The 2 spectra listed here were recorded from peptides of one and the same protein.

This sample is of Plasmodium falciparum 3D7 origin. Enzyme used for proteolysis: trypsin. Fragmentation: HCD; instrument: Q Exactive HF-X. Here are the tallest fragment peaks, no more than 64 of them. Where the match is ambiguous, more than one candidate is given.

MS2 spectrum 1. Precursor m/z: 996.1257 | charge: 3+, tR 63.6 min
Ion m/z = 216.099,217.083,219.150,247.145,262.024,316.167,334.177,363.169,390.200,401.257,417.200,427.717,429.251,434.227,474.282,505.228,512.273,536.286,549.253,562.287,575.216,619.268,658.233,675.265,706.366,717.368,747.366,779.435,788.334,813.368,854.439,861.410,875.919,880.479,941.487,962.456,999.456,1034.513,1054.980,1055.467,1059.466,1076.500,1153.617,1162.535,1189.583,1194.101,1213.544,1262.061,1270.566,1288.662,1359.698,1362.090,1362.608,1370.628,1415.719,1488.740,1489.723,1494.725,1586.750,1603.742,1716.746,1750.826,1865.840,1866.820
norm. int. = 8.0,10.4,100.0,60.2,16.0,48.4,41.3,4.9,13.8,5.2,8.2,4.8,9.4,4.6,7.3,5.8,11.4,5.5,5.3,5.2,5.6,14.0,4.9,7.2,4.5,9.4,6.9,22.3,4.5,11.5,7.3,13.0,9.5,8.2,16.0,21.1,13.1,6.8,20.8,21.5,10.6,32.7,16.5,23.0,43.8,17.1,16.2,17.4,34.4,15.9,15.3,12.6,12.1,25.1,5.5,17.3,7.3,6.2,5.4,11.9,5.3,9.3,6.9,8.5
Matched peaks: 390.200: y3 | 505.228: y4 | 619.268: y5 | 747.366: y6 | 861.410: y7 | 962.456: y8 | 1076.500: y9 | 1189.583: y10 | 1288.662: y11 | 1359.698: y12 | 1488.740: y13 | 1603.742: y14 | 1750.826: y15 | 875.919: y15^2+ | 1865.840: y16 | 1054.980: y18^2+ | 1162.535: y20^2+ | 1270.566: y22^2+ | 1370.628: y24^2+ | 247.145: b2 | 334.177: b3 | 562.287: b5 | 1059.466: y9-17 | 1586.750: y14-17 | 1262.061: y22-17^2+ | 1362.090: y24-17^2+ | 316.167: b3-18 | 429.251: b4-18 | 219.150: a2 | 216.099: SQ internal | 217.083: DT internal | 417.200: SIDT internal
Peptide call: FVSIDTSQNEDFDEAVLNTNKNDNEK
Assignment confidence: secure, 99%

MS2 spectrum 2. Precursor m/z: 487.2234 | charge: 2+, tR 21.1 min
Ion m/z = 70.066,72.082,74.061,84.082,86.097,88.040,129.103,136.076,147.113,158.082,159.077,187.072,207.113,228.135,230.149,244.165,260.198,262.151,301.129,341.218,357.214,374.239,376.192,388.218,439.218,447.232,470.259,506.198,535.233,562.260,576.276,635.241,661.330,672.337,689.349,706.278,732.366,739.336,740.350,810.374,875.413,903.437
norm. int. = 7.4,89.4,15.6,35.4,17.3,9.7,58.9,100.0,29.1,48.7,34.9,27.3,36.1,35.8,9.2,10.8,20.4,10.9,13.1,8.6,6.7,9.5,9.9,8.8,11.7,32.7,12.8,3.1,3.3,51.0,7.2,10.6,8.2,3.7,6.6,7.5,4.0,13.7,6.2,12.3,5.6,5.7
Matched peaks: 147.113: y1 | 439.218: y3 | 576.276: y4 | 739.336: y5 | 810.374: y6 | 535.233: b4 | 129.103: y1-18 | 207.113: a2 | 84.082: K-17 immonium | 136.076: Y immonium
Peptide call: YAYHYEK
Assignment confidence: secure, 99%

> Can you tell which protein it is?
Heat shock protein 90, putative (PF3D7_1118200, Q8III6).

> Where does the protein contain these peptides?
FVSIDTSQNEDFDEAVLNTNKNDNEK (709-734), YAYHYEK (878-884).

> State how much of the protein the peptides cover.
Sequence coverage is 4% (33 of 930 residues).